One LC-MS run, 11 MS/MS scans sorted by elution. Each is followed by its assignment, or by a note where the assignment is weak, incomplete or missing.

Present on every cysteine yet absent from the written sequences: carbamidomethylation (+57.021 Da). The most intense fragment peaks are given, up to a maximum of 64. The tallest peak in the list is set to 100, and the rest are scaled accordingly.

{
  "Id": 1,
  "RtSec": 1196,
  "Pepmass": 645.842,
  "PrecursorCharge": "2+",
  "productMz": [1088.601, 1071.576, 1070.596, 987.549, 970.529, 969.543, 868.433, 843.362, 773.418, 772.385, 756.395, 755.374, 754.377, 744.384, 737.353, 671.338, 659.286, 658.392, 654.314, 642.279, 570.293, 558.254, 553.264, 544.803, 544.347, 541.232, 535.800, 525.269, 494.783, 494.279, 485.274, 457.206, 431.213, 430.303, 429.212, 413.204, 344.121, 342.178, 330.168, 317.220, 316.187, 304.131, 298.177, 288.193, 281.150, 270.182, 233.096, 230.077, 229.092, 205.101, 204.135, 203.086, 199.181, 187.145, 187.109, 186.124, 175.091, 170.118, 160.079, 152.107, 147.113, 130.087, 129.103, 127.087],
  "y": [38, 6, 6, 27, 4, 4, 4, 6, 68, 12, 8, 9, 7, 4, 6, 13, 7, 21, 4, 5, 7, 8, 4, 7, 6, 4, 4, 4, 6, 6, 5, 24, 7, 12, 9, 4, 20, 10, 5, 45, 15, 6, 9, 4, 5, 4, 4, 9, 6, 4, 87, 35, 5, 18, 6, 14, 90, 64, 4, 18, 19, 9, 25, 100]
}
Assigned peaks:
147.113  y1+
204.135  y2+
317.220  y3+
430.303  y4+
544.347  y5+
658.392  y6+
773.418  y7+
987.549  y8+
494.279  y8++
1088.601  y9+
544.803  y9++
203.086  b2+
304.131  b3+
129.103  y1-H2O+
130.087  y1-NH3+
186.124  y2-H2O+
187.109  y2-NH3+
756.395  y7-NH3+
969.543  y8-H2O+
970.529  y8-NH3+
485.274  y8-H2O++
1070.596  y9-H2O+
1071.576  y9-NH3+
535.800  y9-H2O++
843.362  b7-H2O+
175.091  a2+
205.101  int MT-CO
229.092  int NN
230.077  int DN
233.096  int MT
288.193  int TK[hydroxyisobutyryl]-CO
298.177  int TK[hydroxyisobutyryl]-H2O
316.187  int TK[hydroxyisobutyryl]
330.168  int K[hydroxyisobutyryl]D
342.178  int NNL
344.121  int DNN
413.204  int TK[hydroxyisobutyryl]D-H2O
431.213  int TK[hydroxyisobutyryl]D
457.206  int DNNL
558.254  int K[hydroxyisobutyryl]DNN
494.783  y8++ iso1
Candidate: AMTK[hydroxyisobutyryl]DNNLLGK, probability 90%
Elemental formula: C54H95N15O19S
Theoretical neutral mass: 1289.6649 Da
Cleavages seen: 9 of 10
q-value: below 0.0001

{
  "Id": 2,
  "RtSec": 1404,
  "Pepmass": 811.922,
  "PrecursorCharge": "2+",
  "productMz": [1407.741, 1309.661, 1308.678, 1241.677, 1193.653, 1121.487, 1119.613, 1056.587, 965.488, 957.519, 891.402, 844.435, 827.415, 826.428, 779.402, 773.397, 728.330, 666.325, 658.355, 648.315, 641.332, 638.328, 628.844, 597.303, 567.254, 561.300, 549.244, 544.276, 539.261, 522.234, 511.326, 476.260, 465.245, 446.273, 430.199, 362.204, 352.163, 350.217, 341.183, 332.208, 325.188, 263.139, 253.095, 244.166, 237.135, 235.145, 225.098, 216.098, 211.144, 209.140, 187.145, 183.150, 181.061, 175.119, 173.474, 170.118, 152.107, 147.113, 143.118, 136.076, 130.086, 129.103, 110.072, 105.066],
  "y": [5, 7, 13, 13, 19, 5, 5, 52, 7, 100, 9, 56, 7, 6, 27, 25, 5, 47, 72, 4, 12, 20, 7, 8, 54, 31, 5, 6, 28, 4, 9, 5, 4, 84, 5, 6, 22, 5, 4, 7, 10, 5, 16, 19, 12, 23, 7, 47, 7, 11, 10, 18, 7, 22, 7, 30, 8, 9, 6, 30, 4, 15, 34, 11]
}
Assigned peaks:
175.119  y1+
446.273  y3+
561.300  y4+
658.355  y5+
844.435  y6+
957.519  y7+
1056.587  y8+
1193.653  y9+
1308.678  y10+
1407.741  y11+
216.098  b2+
430.199  b4+
567.254  b5+
666.325  b6+
779.402  b7+
965.488  b8+
544.276  y4-NH3+
641.332  y5-NH3+
826.428  y6-H2O+
827.415  y6-NH3+
549.244  b5-H2O+
648.315  b6-H2O+
539.261  a5+
638.328  a6+
209.140  int HV-CO
225.098  int DH-CO
237.135  int HV
253.095  int DH
350.217  int HVI
352.163  int VDH
465.245  int DHVI
110.072  H immonium
Candidate: SQVDHVIWPDGK[hydroxyisobutyryl]R, probability 90%
Elemental formula: C72H111N21O22
Theoretical neutral mass: 1621.8213 Da
Cleavages seen: 10 of 12
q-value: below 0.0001

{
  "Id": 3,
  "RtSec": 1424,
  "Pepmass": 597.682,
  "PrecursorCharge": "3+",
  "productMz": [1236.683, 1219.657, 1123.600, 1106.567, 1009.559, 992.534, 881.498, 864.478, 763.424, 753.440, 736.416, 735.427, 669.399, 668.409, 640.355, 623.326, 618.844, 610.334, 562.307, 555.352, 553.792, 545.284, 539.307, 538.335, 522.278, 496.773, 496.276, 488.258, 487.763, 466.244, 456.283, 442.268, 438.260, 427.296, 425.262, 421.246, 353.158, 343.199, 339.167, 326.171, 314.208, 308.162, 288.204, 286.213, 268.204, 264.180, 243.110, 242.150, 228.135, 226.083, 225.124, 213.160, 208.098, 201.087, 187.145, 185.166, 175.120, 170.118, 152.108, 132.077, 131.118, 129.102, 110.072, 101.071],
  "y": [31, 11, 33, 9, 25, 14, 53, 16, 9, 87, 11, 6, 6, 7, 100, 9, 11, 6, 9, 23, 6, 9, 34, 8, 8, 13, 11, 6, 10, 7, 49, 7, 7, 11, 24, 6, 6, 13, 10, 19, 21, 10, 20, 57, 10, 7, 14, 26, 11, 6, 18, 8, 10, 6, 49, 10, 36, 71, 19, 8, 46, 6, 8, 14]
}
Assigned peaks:
175.120  y1+
288.204  y2+
425.262  y3+
539.307  y4+
640.355  y5+
753.440  y6+
881.498  y7+
1009.559  y8+
1123.600  y9+
562.307  y9++
1236.683  y10+
618.844  y10++
242.150  b2+
456.283  b3+
555.352  b4+
522.278  y4-NH3+
623.326  y5-NH3+
735.427  y6-H2O+
736.416  y6-NH3+
864.478  y7-NH3+
992.534  y8-NH3+
496.276  y8-H2O++
496.773  y8-NH3++
1106.567  y9-NH3+
553.792  y9-NH3++
1219.657  y10-NH3+
610.334  y10-NH3++
225.124  b2-NH3+
185.166  int VL-CO
213.160  int VL
228.135  int LN
243.110  int NQ
286.213  int K[hydroxyisobutyryl]V-CO
314.208  int K[hydroxyisobutyryl]V
343.199  int QK[hydroxyisobutyryl]
353.158  int TNH
427.296  int K[hydroxyisobutyryl]VL
442.268  int QK[hydroxyisobutyryl]V
466.244  int LTNH
101.071  Q immonium
110.072  H immonium
Candidate: LQK[hydroxyisobutyryl]VLNQQLTNHIR, probability 90%
Elemental formula: C78H135N25O23
Theoretical neutral mass: 1790.0163 Da
Cleavages seen: 12 of 13
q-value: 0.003

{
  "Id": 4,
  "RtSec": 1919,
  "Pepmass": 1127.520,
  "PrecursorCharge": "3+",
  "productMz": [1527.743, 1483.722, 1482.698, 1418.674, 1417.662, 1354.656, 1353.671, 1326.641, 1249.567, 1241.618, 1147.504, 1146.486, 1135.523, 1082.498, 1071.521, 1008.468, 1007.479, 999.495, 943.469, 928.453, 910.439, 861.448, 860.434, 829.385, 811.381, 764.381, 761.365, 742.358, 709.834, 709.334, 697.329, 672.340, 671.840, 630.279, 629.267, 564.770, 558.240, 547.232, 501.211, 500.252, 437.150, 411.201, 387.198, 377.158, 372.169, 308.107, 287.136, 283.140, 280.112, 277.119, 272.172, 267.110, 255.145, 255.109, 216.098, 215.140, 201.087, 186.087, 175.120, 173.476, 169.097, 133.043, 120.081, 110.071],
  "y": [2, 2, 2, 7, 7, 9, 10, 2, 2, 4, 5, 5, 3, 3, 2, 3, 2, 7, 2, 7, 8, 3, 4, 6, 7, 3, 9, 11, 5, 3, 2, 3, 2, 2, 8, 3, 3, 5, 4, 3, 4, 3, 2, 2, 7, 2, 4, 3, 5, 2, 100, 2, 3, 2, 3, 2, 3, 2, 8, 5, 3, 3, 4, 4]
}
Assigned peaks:
175.120  y1+
272.172  y2+
387.198  y3+
547.232  y4+
761.365  y5+
860.434  y6+
1007.479  y7+
1135.523  y8+
1249.567  y9+
1417.662  y11+
709.334  y11++
372.169  b3+
501.211  b4+
629.267  b5+
742.358  b6+
829.385  b7+
928.453  b8+
999.495  b9+
500.252  b9++
564.770  b10++
1241.618  b11+
671.840  b12++
1527.743  b14+
764.381  b14++
255.145  y2-NH3+
943.469  y7-CH4SO+
1353.671  y11-CH4SO+
1482.698  y12-CH4SO+
811.381  b7-H2O+
910.439  b8-H2O+
169.097  int PA
186.087  int NA
201.087  int AE
215.140  int IT
216.098  int TN
267.110  int HE
277.119  int FE
280.112  int CF-CO
283.140  int PAN
287.136  int TNA
308.107  int CF
411.201  int PANQ
437.150  int CFE
558.240  int PANQM[Oxidation]
110.071  H immonium
120.081  F immonium
133.043  C(cam) immonium
672.340  b12++ iso1
709.834  y11++ iso1
1418.674  y11+ iso1
Candidate: AYHEQLSVAEITNACFEPANQM[Oxidation]VK[hydroxyisobutyryl]CDPR, probability 90%
Elemental formula: C143H222N40O49S3
Theoretical neutral mass: 3379.5271 Da
Cleavages seen: 21 of 27
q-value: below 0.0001

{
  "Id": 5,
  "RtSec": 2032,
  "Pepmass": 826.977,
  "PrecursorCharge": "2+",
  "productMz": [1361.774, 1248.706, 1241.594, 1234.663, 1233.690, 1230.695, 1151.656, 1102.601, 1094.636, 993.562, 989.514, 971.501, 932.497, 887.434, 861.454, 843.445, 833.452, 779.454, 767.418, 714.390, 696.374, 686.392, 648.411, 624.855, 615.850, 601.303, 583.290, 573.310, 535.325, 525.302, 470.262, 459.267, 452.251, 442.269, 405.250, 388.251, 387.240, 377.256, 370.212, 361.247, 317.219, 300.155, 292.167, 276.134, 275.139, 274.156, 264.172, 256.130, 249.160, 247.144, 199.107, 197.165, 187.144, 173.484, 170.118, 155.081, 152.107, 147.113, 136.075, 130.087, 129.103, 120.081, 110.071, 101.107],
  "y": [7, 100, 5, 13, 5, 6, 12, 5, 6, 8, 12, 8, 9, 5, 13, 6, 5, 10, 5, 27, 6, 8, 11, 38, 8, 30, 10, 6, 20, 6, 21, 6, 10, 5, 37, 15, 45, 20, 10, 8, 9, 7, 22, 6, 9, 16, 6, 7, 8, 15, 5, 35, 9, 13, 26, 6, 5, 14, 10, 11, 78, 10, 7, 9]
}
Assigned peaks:
147.113  y1+
317.219  y3+
388.251  y4+
535.325  y5+
648.411  y6+
779.454  y7+
1094.636  y9+
1151.656  y10+
1248.706  y11+
624.855  y11++
1361.774  y12+
292.167  b2+
405.250  b3+
129.103  y1-H2O+
130.087  y1-NH3+
1230.695  y11-H2O+
615.850  y11-H2O++
274.156  b2-H2O+
275.139  b2-NH3+
387.240  b3-H2O+
101.107  a1+
264.172  a2+
377.256  a3+
155.081  int PG
256.130  int PGT
276.134  int FAG
459.267  int K[hydroxyisobutyryl]MI
470.262  int PGTK[hydroxyisobutyryl]
601.303  int PGTK[hydroxyisobutyryl]M
714.390  int PGTK[hydroxyisobutyryl]MI
120.081  F immonium
136.075  Y immonium
Candidate: KYIPGTK[hydroxyisobutyryl]MIFAGIK, probability 85%
Elemental formula: C79H129N17O19S
Theoretical neutral mass: 1651.9371 Da
Cleavages seen: 10 of 13
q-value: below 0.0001

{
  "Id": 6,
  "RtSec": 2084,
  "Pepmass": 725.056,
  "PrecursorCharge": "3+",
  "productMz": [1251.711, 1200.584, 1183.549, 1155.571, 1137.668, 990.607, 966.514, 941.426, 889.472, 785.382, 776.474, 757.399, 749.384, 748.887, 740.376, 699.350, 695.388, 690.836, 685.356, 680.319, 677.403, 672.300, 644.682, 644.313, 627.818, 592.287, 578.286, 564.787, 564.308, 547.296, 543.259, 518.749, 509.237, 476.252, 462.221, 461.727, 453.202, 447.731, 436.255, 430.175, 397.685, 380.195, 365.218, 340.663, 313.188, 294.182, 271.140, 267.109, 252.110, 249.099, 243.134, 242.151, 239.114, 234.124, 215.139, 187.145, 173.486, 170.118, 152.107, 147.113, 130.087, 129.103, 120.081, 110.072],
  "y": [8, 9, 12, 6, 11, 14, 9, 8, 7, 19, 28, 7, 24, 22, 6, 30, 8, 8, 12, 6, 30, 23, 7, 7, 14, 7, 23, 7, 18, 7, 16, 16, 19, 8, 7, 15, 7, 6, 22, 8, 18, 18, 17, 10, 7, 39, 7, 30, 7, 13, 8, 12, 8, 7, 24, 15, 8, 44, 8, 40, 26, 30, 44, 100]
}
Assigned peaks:
147.113  y1+
294.182  y2+
365.218  y3+
436.255  y4+
564.308  y5+
677.403  y6+
776.474  y7+
990.607  y8+
1137.668  y9+
1251.711  y10+
243.134  b2+
380.195  b3+
509.237  b4+
672.300  b5+
785.382  b6+
461.727  b7++
518.749  b8++
1183.549  b9+
592.287  b9++
699.350  b10++
748.887  b11++
129.103  y1-H2O+
130.087  y1-NH3+
547.296  y5-NH3+
690.836  b10-NH3++
740.376  b11-NH3++
215.139  a2+
239.114  int EH-CO
242.151  int LQ
249.099  int EH-H2O
252.110  int HN
267.109  int EH
271.140  int QAA
313.188  int LQA
430.175  int HEY
476.252  int NFK[hydroxyisobutyryl]
543.259  int HEYI
110.072  H immonium
120.081  F immonium
749.384  b11++ iso1
Candidate: LEHEYIHNFK[hydroxyisobutyryl]VLQAAFK, probability 90%
Elemental formula: C103H153N25O27
Theoretical neutral mass: 2172.1368 Da
Cleavages seen: 15 of 16
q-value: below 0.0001

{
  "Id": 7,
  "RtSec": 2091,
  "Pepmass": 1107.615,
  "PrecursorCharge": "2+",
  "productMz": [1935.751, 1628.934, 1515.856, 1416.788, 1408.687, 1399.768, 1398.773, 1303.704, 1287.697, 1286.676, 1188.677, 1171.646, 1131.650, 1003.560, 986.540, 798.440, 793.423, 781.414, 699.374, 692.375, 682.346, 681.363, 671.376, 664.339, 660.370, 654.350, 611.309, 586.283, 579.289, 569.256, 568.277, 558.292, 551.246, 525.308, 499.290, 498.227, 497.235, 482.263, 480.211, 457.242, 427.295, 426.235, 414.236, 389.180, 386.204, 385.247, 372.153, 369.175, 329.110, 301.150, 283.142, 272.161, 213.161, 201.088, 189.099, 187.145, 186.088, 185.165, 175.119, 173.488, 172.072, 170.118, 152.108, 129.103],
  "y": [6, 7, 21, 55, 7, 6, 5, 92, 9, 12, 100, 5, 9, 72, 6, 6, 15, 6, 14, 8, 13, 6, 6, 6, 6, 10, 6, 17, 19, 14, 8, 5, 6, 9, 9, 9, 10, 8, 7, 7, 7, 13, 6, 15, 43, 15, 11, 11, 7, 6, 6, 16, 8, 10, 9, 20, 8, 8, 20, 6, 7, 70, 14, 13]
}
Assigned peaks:
175.119  y1+
579.289  y4+
692.375  y5+
793.423  y6+
1003.560  y8+
1131.650  y9+
1188.677  y10+
1303.704  y11+
1416.788  y12+
1515.856  y13+
1628.934  y14+
201.088  b2+
372.153  b4+
586.283  b5+
699.374  b6+
798.440  b7+
986.540  y8-NH3+
1171.646  y10-NH3+
1286.676  y11-NH3+
1398.773  y12-H2O+
1399.768  y12-NH3+
568.277  b5-H2O+
569.256  b5-NH3+
681.363  b6-H2O+
682.346  b6-NH3+
781.414  b7-NH3+
558.292  a5+
671.376  a6+
172.072  int NG
185.165  int LV-CO
213.161  int LV
272.161  int GK[hydroxyisobutyryl]
301.150  int N[Deamidated]GK
385.247  int GK[hydroxyisobutyryl]L
386.204  int NGK[hydroxyisobutyryl]
414.236  int IN[Deamidated]GK
427.295  int K[hydroxyisobutyryl]LV
499.290  int NGK[hydroxyisobutyryl]L
Candidate: AENGK[hydroxyisobutyryl]LVIN[Deamidated]GKPITIFQER, probability 90%
Elemental formula: C99H164N26O31
Theoretical neutral mass: 2213.2056 Da
Cleavages seen: 13 of 18

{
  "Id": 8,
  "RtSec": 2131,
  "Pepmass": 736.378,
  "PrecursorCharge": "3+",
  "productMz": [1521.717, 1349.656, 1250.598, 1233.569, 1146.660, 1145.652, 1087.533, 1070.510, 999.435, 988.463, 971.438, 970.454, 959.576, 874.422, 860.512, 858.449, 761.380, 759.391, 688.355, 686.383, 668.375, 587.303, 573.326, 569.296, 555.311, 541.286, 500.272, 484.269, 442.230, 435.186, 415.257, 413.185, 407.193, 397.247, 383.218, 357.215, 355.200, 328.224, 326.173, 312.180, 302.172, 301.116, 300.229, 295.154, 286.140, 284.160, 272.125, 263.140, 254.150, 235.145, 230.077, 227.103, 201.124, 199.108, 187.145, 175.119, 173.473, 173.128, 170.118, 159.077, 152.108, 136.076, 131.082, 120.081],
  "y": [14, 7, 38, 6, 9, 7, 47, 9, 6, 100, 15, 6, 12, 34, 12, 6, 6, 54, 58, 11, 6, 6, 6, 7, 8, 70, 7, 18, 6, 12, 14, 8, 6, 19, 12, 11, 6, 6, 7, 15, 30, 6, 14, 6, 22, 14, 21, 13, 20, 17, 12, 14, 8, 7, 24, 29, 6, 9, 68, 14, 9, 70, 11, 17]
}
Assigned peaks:
175.119  y1+
312.180  y2+
383.218  y3+
484.269  y4+
541.286  y5+
688.355  y6+
759.391  y7+
874.422  y8+
988.463  y9+
1087.533  y10+
1250.598  y11+
1349.656  y12+
1521.717  y14+
159.077  b2+
573.326  b5+
858.449  b8+
295.154  y2-NH3+
970.454  y9-H2O+
971.438  y9-NH3+
1070.510  y10-NH3+
1233.569  y11-NH3+
254.150  b3-H2O+
555.311  b5-H2O+
131.082  a2+
173.128  int SL-CO
201.124  int SL
230.077  int ND
235.145  int VY-CO
263.140  int VY
272.125  int GDV
284.160  int SK[hydroxyisobutyryl]-H2O
286.140  int LGD
300.229  int K[hydroxyisobutyryl]L-CO
301.116  int NDA
302.172  int SK[hydroxyisobutyryl]
328.224  int K[hydroxyisobutyryl]L
397.247  int LSK[hydroxyisobutyryl]-H2O
415.257  int LSK[hydroxyisobutyryl]
435.186  int GDVY
500.272  int K[hydroxyisobutyryl]LGD
120.081  F immonium
136.076  Y immonium
Candidate: ASLSK[hydroxyisobutyryl]LGDVYVNDAFGTAHR, probability 90%
Elemental formula: C97H151N27O32
Theoretical neutral mass: 2206.1018 Da
Cleavages seen: 15 of 19
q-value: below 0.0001

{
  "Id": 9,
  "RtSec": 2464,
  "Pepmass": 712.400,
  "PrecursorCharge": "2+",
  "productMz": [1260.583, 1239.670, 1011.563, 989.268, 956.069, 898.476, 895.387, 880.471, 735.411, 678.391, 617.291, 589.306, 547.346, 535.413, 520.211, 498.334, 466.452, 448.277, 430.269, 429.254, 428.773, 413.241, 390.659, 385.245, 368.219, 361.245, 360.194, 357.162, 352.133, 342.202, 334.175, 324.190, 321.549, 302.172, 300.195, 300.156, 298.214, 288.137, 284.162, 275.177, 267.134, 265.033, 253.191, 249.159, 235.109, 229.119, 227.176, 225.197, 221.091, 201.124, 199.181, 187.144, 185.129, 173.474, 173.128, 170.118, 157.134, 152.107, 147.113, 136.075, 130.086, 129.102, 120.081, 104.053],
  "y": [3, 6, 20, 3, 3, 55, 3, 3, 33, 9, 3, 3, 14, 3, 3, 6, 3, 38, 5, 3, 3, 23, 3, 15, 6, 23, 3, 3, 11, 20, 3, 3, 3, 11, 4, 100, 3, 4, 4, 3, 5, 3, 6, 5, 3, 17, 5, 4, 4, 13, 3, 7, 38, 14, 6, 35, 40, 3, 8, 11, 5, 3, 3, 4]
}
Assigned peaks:
147.113  y1+
361.245  y2+
448.277  y3+
547.346  y4+
678.391  y5+
735.411  y6+
898.476  y7+
1011.563  y8+
1239.670  y10+
185.129  b2+
300.156  b3+
413.241  b4+
129.102  y1-H2O+
130.086  y1-NH3+
430.269  y3-H2O+
880.471  y7-H2O+
157.134  a2+
385.245  a4+
199.181  int LL-CO
201.124  int LD-CO
221.091  int YG
227.176  int LL
229.119  int LD
284.162  int SK[hydroxyisobutyryl]-H2O
288.137  int GMV
302.172  int SK[hydroxyisobutyryl]
334.175  int LYG
342.202  int LDL
352.133  int YGM
104.053  M immonium
136.075  Y immonium
Candidate: ALDLLYGMVSK[hydroxyisobutyryl]K, probability 90%
Elemental formula: C65H110N14O19S
Theoretical neutral mass: 1422.7792 Da
Cleavages seen: 10 of 11
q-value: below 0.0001

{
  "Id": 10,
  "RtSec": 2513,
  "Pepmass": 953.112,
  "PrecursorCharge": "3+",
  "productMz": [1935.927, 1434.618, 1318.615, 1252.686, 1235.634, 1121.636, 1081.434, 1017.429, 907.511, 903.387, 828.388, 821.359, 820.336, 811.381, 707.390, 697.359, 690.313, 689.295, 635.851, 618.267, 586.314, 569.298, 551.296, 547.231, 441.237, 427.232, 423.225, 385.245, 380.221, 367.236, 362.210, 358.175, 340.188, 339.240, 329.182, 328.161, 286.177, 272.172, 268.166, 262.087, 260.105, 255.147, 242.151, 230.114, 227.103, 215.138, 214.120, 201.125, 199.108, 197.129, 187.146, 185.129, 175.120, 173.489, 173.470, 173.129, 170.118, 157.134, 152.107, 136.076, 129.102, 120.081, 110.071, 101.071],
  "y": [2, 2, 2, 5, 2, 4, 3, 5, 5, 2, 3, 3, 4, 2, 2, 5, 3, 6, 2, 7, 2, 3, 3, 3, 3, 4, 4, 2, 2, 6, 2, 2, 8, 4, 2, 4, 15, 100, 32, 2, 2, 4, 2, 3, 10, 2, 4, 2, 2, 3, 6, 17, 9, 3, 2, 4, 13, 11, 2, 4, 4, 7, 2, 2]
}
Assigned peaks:
175.120  y1+
272.172  y2+
547.231  y4+
618.267  y5+
1081.434  y9+
185.129  b2+
286.177  b3+
385.245  b4+
255.147  y2-NH3+
903.387  y8-CH4SO+
1017.429  y9-CH4SO+
268.166  b3-H2O+
367.236  b4-H2O+
157.134  a2+
173.129  int TV-CO
187.146  int LT-CO
197.129  int VP
199.108  int PE-CO
201.125  int TV
215.138  int LT
227.103  int PE
230.114  int TQ
260.105  int QM
262.087  int NM[Oxidation]
329.182  int K[hydroxyisobutyryl]N
340.188  int PEL
358.175  int TQQ
441.237  int PELT
569.298  int PELTQ
101.071  Q immonium
120.081  F immonium
Candidate: ALTVPELTQQMFDSK[hydroxyisobutyryl]NM[Oxidation]MAACDPR picked at isotope +1, probability 35%

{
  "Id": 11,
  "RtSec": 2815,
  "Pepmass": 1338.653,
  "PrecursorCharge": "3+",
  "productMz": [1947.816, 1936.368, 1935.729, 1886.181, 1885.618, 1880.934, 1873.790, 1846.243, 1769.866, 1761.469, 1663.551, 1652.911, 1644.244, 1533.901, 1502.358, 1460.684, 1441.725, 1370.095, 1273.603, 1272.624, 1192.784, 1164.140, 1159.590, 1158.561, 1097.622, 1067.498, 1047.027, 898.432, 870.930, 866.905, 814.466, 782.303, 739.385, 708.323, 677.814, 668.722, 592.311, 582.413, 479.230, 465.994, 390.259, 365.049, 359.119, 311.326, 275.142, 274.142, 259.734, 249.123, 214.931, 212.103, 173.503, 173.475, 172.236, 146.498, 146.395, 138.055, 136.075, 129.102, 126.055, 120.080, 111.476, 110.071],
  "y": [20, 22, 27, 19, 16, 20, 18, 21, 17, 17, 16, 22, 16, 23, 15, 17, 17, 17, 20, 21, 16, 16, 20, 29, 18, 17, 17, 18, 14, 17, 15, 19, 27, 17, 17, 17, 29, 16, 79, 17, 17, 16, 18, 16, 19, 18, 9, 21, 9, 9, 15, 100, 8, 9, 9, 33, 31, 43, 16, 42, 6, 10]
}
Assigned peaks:
479.230  y4+
592.311  y5+
739.385  y6+
1158.561  y10+
1272.624  y11+
782.303  b6+
1460.684  b11+
129.102  y1-H2O+
1880.934  b16-NH3+
249.123  a2+
212.103  int GPG
359.119  int DEN
110.071  H immonium
120.080  F immonium
Candidate: FEDENFILK[hydroxyisobutyryl]HTGPGILSMANAGPNTNGSQFFICTAK picked at isotope +1, probability 35%

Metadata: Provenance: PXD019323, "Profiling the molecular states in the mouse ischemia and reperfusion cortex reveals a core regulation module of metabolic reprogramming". The origin of the sample is Mus musculus. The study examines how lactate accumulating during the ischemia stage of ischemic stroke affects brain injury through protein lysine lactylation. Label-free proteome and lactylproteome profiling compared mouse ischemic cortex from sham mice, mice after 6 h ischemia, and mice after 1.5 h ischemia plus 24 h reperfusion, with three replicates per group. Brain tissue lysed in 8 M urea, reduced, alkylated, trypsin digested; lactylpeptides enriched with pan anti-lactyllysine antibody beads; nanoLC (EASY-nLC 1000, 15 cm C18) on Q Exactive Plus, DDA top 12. The peptides come from proteins digested with trypsin. Tandem mass spectra were obtained on Q Exactive Plus by means of HCD fragmentation.